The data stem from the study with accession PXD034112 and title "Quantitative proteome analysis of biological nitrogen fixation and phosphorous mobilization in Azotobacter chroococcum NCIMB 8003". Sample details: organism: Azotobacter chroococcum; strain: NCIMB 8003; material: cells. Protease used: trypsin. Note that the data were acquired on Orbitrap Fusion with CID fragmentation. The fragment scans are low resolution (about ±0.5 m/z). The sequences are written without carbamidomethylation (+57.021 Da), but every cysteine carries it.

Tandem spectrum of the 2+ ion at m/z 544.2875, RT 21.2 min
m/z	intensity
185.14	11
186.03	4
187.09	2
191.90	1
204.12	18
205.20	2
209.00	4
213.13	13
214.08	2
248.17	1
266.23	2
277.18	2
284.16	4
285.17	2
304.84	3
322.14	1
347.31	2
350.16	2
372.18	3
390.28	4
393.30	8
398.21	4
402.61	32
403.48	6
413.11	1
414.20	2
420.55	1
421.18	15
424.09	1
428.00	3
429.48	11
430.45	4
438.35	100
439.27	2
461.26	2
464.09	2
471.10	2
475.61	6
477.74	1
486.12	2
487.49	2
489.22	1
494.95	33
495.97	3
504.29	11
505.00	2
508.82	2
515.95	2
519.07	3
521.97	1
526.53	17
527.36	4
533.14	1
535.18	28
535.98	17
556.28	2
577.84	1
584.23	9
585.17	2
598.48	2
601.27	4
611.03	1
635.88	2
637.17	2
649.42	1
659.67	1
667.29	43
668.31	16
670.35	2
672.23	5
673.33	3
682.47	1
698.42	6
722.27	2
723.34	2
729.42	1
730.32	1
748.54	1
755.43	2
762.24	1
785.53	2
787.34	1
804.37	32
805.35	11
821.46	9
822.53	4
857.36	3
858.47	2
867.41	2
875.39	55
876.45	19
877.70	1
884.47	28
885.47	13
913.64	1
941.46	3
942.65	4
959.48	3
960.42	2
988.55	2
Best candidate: VLAHYNGEGK 99%
Theoretical neutral mass: 1086.5458 Da; Error: +13.4 ppm; Cleavages seen: 8 of 9; Observed mass: 1086.560 Da; Residues whose order the peaks leave open: G7-E8
Identified fragments:
a2	185.14
y2	204.12
b2	213.13
b3	284.16
y4-18	372.18
y4	390.28
a4	393.30
y7^2+	402.61
b4	421.18
y8^2+	438.35
y9^2+	494.95
y5	504.29
parent-18^2+	535.18
a5	556.28
b5	584.23
b5 iso1	585.17
y6	667.29
y6 iso1	668.31
b6	698.42
y7	804.37
y7 iso1	805.35
y8-18	857.36
y8	875.39
y8 iso1	876.45
b8	884.47
b8 iso1	885.47
b9	941.46